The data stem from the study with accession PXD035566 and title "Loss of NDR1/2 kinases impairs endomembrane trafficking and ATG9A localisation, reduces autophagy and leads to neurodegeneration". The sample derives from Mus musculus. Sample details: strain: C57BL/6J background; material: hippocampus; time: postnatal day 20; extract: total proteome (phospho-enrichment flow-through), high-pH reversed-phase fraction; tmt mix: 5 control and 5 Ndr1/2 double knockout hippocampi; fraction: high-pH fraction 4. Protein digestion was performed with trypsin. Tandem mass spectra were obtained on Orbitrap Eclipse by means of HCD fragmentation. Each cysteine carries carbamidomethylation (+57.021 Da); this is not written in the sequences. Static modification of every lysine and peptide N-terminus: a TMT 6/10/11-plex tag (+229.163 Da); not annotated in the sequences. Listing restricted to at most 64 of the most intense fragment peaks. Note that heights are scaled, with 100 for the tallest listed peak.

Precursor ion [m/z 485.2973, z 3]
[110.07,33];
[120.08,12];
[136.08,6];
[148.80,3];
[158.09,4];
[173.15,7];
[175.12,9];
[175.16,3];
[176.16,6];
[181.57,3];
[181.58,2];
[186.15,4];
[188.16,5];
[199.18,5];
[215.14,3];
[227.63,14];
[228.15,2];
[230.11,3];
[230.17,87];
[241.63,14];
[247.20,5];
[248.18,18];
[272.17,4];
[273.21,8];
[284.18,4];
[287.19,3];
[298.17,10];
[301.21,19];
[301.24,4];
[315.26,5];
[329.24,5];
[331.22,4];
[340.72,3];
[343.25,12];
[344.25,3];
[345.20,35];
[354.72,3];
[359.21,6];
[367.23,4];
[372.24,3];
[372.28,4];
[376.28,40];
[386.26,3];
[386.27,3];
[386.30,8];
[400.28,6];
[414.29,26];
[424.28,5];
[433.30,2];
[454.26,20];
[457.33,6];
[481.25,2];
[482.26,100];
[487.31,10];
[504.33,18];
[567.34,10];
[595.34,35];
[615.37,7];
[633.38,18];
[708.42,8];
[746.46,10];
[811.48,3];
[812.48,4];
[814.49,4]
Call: DHLLLEQK
Certainty: 99%
Modifications: only the fixed ones | Elemental formula: C60[13C]8H114N14[15N]2O18 | Theoretical neutral mass: 1452.8706 Da | Error: -0.4 ppm | Matched intensity: 62% | Backbone bonds with an ion: 7 of 7 | From protein: Hamartin (Tsc1, Q9EP53) | Organism: Mus musculus | Measured neutral mass: 1452.870 Da | Residues the ladder does not order: none
Fragment annotation: 110.07 (immonium H) | 230.17 (tag ion) | 241.63 (b2++) | 298.17 (b3++) | 345.20 (b1) | 354.72 (b4++) | 376.28 (y1) | 454.26 (a2) | 482.26 (b2) | 487.31 (y2-NH3) | 504.33 (y2) | 567.34 (a3) | 595.34 (b3) | 615.37 (y3-H2O) | 633.38 (y3) | 708.42 (b4) | 746.46 (y4)